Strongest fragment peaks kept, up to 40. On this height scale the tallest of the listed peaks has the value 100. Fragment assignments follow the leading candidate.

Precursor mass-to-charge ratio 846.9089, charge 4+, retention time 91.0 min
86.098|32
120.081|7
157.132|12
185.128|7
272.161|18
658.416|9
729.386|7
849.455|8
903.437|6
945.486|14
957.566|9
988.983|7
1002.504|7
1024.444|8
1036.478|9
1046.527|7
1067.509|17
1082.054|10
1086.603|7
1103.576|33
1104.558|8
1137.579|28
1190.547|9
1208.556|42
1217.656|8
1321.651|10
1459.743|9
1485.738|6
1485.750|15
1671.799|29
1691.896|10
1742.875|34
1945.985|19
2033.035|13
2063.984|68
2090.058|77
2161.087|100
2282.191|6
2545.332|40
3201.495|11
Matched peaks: y11+ at 1103.58, y15+ at 1485.74, y16+ at 1671.80, y17+ at 1742.88, y19++ at 988.98, y20+ at 2063.98, y31+++ at 1067.51, b2+ at 185.13, b10+ at 1036.48, b12+ at 1208.56, b13+ at 1321.65, b9-H2O+ at 903.44, b12-H2O+ at 1190.55, a2+ at 157.13, int. AIS at 272.16, immonium L/I at 86.10, immonium F at 120.08
Sequence: AIENGADHIDTAISSFAWGTSHPGTESMVAALK [very likely]
Modifications: none | Calculated mass: 3383.6092 Da | Mass error: -0.8 ppm | Residues whose order the peaks leave open: A1-I2, E3-D10, T11-A12, S15-F16, G19-H22, P23-K33

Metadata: The biological material was derived from Pseudomonas fluorescens. Experimental condition: material: cells; medium: BHI broth; time: 24 h growth; extract: whole-cell lysate, tryptic digest. Enzymatic digestion was performed using trypsin. Mass spectrometer used: TripleTOF 6600.